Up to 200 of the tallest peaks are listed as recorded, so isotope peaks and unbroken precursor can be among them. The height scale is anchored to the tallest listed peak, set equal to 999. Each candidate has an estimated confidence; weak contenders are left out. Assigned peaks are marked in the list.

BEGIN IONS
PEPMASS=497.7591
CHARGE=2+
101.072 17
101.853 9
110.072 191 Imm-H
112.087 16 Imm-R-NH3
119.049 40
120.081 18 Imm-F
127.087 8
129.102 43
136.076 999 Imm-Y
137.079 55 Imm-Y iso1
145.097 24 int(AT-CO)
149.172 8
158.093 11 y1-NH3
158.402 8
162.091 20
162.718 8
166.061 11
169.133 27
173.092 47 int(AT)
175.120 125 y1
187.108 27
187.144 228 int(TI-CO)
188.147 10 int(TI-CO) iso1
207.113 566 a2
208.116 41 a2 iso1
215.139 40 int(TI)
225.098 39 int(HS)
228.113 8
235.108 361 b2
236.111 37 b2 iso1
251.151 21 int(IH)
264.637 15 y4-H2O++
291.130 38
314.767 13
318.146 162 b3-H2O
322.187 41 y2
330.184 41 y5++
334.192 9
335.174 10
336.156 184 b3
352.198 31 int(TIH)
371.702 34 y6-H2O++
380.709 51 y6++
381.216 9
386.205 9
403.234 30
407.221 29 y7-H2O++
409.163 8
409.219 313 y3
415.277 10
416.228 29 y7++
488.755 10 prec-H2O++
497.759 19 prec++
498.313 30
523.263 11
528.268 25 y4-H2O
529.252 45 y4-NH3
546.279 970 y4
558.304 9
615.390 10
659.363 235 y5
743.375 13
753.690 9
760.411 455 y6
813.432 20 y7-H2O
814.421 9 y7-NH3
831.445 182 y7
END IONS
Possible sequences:
#1 YATIHSFR: 99%
Chemical formula: C46H67N13O12 | Theoretical neutral mass: 993.5032 Da | Error: +0.4 ppm | Matched intensity: 93% | Backbone bonds with an ion: 7 of 7 | Order taken from the database: none

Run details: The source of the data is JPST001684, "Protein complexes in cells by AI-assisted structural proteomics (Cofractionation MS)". This sample is of Bacillus subtilis subsp. subtilis str. 168 origin. Conditions of this sample: strain: 168. The peptides result from digestion with trypsin. What were the spectra measured on? Q Exactive.